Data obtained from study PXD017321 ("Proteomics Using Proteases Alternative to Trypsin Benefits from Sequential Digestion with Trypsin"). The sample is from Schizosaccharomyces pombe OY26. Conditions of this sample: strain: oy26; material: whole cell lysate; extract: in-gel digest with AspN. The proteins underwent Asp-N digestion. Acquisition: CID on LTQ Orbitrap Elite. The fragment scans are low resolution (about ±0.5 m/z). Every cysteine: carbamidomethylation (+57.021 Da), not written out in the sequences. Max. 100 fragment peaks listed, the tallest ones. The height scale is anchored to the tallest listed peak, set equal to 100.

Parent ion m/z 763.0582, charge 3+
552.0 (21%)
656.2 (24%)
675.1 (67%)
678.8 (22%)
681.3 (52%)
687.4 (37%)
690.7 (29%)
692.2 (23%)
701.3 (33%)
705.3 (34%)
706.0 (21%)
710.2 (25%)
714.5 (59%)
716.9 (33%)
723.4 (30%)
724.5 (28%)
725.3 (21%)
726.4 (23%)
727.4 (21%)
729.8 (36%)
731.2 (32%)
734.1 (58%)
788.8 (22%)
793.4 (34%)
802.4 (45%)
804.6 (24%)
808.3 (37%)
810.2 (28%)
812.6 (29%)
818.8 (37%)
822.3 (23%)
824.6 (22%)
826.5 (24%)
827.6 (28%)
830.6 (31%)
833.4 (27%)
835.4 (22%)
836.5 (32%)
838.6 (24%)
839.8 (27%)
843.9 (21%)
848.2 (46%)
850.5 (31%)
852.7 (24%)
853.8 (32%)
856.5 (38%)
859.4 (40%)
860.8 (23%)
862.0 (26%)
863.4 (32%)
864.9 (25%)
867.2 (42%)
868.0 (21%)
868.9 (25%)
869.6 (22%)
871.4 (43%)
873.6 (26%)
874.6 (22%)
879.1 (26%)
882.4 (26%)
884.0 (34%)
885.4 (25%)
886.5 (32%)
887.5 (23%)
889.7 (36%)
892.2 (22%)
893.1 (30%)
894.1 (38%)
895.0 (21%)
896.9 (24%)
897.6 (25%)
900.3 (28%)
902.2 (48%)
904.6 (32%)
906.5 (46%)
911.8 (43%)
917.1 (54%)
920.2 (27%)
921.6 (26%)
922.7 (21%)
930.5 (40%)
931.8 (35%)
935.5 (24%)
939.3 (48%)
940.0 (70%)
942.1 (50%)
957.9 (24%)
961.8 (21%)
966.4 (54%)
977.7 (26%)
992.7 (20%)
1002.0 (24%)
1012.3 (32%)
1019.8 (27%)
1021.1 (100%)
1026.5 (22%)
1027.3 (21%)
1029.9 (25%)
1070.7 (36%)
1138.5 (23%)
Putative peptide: DLYVRSVAFSPDGKYLATGVE
P(correct): 99%
Modified residues: none | Calculated mass: 2286.1532 Da | Precursor mass error: -0.2 ppm | Intensity explained: 10% | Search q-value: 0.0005 | Protein match: Transcriptional repressor tup12 (tup12, Q9UUG8) | Taxon: Schizosaccharomyces pombe | Order taken from the database: D1-V7, F9-S10, P11-L16
Fragment assignments: 833.4 is b7; 904.6 is b8; 1138.5 is b10; 906.5 is b16 2+; 942.1 is b17 2+; 992.7 is b18 2+; 1021.1 is b19 2+; 1070.7 is b20 2+